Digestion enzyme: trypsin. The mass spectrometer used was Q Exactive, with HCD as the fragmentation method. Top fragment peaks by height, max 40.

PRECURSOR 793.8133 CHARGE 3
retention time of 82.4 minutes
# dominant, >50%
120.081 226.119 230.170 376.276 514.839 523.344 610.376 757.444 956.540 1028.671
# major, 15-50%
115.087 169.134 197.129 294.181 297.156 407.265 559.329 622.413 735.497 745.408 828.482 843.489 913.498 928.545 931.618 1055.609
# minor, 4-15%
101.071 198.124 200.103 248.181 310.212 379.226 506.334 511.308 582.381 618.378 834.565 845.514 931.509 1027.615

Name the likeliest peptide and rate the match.
(tmt)-PPSVFAQVPQAPPVLVFK(tmt)
Estimated confidence: 0.99

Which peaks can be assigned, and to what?
immonium Q: 101.071
immonium F: 120.081
int VP-28: 169.134
int VP: 197.129
int PQ-28: 198.124
int AQ: 200.103
int PQ: 226.119
intact tag: 230.170
int PPV: 294.181
int PQA: 297.156
int PVL: 310.212
y1: 376.276
int PPVL: 407.265
int PPVLV: 506.334
b3: 511.308
y7^2: 514.839
y2: 523.344
a4: 582.381
b4: 610.376
y3: 622.413
y4: 735.497
b5: 757.444
b6: 828.482
y5: 834.565
a7: 928.545
y6: 931.618
b7: 956.540
a8: 1027.615
y7: 1028.671
b8: 1055.609

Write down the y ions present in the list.
y1, y2, y3, y4, y5, y6 and y7.

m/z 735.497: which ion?
The identity of the m/z 735.497 peak is y4: the last 4 residues (LVFK), charge 1+.

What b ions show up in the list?
b3, b4, b5, b6, b7 and b8.